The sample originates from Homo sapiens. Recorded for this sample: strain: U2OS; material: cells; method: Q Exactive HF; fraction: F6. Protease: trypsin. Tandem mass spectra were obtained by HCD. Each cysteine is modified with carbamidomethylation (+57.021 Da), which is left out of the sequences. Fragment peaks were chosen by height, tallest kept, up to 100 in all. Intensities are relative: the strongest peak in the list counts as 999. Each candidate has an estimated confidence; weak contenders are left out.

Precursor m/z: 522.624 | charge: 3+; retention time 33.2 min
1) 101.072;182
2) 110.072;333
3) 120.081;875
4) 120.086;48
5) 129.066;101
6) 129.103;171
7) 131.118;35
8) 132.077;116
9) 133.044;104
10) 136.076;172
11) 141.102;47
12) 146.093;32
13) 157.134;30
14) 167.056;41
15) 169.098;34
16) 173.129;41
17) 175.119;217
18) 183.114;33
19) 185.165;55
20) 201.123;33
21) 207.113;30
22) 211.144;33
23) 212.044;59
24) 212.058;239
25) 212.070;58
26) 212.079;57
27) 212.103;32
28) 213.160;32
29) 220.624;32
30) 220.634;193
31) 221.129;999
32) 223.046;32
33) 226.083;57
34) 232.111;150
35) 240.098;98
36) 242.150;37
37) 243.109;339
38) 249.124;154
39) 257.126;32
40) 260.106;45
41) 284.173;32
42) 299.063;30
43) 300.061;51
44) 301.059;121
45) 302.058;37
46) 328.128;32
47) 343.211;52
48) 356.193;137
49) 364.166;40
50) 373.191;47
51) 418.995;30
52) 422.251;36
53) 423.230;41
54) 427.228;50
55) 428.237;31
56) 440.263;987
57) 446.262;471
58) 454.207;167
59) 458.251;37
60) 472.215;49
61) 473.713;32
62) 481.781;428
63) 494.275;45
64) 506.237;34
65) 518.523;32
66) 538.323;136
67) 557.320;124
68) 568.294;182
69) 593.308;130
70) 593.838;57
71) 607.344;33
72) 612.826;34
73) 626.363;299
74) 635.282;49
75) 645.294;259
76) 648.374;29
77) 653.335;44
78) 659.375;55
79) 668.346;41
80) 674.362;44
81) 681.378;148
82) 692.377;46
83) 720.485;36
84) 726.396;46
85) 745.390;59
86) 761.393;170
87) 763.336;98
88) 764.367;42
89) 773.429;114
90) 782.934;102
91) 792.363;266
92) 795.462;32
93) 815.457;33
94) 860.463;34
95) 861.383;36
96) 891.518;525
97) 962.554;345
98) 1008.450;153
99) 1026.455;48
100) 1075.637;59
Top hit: TFNQIAPLIQHQR
Posterior probability: 0.99
Modified residues: none
Calculated mass: 1564.8474 Da
Cleavages seen: 8 of 12
Source protein: Zinc finger protein 135 (ZNF135, P52742)
Organism: Homo sapiens
Observed mass: 1564.850 Da
Order taken from the database: T1-F2, N3-Q4, P7-L8, H11-Q12
Annotation: a2 (221.129) | imm. F (120.081) | y7 (891.518) | y7^2+ (446.262) | y8^2+ (481.781) | y8 (962.554) | internal NQ (243.109) | imm. H (110.072) | y1 (175.119) | imm. Q (101.072) | y4 (568.294) | b2 (249.124) | y5 (681.378) | internal NQI (356.193) | y9^2+ (538.323) | y9 (1075.637) | y10-NH3^2+ (593.838) | y11^2+ (659.375) | internal NQIA (427.228) | internal AP-CO (141.102) | internal QI (242.150) | internal AP (169.098) | internal PL (211.144) | y3^2+ (220.624)